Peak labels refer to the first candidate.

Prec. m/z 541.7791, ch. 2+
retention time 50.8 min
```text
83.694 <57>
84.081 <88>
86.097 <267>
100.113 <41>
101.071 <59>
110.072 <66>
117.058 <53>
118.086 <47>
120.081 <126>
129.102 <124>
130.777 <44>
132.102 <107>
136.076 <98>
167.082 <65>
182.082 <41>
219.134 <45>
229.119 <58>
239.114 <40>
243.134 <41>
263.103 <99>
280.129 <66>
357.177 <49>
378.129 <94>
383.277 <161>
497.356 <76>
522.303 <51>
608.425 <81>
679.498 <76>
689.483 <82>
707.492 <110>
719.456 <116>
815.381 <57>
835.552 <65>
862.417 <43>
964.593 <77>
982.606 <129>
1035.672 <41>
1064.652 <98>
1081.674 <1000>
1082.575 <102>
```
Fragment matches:
y1	132.102
b2	239.114
b5	522.303
y2-NH3	243.134
Imm-L/I	86.097
Imm-Q	101.071
Imm-H	110.072
Peptide call: THALVEDGQL
Estimated probability: 90%
Chemical formula: C46H75N13O17 | Theoretical neutral mass: 1081.5404 Da | Precursor mass error: +3.0 ppm | Share of listed intensity explained: 15% | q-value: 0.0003 | Species: Homo sapiens | Precursor neutral mass: 1081.544 Da | Residues whose order the peaks leave open: T1-H2, A3-V5, E6-Q9
Further peaks fit a co-eluting peptide: RLLPKVQEV (2+, m/z 541.34): y1 118.086, b3 383.277, b5 608.425, b6 707.492, b7 835.552, b8 964.593

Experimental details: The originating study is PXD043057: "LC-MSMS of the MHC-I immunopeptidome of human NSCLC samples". Source species: Homo sapiens. The sample: material: lung tumor tissue; clinical group: non-small cell lung carcinoma; extract: MHC class I immunoprecipitation (W6/32), eluted peptides. A protease was not used on the sample before the peptides were measured. Instrument: orbitrap.